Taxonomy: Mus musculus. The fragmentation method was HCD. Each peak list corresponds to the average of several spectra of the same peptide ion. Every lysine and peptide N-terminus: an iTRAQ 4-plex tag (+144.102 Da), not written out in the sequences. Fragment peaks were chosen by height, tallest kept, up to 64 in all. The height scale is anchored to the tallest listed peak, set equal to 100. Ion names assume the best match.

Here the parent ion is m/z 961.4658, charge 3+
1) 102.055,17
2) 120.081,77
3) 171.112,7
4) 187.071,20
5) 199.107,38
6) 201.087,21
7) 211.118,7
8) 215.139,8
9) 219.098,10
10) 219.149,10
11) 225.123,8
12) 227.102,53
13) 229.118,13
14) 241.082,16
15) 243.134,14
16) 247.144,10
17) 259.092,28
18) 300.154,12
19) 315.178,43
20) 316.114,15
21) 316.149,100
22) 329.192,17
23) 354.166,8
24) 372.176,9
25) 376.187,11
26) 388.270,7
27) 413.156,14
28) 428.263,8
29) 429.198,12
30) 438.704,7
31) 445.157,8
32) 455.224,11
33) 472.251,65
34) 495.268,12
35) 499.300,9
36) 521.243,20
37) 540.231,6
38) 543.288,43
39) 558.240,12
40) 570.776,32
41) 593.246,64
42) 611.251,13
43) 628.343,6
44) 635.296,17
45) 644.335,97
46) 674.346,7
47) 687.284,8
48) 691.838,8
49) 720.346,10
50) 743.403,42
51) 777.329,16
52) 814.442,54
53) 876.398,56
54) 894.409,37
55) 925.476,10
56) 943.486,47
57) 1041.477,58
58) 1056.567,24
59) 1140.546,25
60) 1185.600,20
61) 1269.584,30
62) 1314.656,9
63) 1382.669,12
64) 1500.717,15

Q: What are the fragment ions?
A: 102.055 immonium E, 120.081 immonium F, 171.112 internal-LG, 187.071 internal-GE, 199.107 internal-PT, 201.087 y2-18, 215.139 internal-EL-28, 219.098 y2, 219.149 internal-VF-28, 225.123 internal-EL-18, 227.102 internal-PE, 229.118 internal-VE, 241.082 internal-EE-18, 243.134 internal-EL, 247.144 internal-VF, 259.092 internal-EE, 300.154 internal-ELG, 315.178 b2-98, 316.114 internal-GEE, 316.149 y3, 329.192 internal-TAR, 354.166 internal-EEL-18, 372.176 internal-EEL, 376.187 internal-FVE, 413.156 b2, 428.263 internal-VTAR, 429.198 internal-ELGE, 445.157 internal-GEEE, 455.224 y4-17, 472.251 y4, 543.288 y5, 593.246 b4-18, 611.251 b4, 644.335 y6, 743.403 y7, 777.329 b6-18, 814.442 y8, 876.398 b7-18, 894.409 b7, 925.476 y9-18, 943.486 y9, 1041.477 b8, 1056.567 y10, 1140.546 b9, 1185.600 y11, 1269.584 b10, 1314.656 y12, 1382.669 b11, 1500.717 y14

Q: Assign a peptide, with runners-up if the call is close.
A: TS[Phospho]PTPSVFVELGEEELEAVTARPEA
Probability: 95%

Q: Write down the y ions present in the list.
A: y2, y3, y4, y5, y6, y7, y8, y9, y10, y11, y12 and y14.

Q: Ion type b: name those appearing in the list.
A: b2, b4, b7, b8, b9, b10 and b11.

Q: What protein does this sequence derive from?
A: Bcl-2-like protein 13 (Bcl2l13, P59017), residues 342 to 366.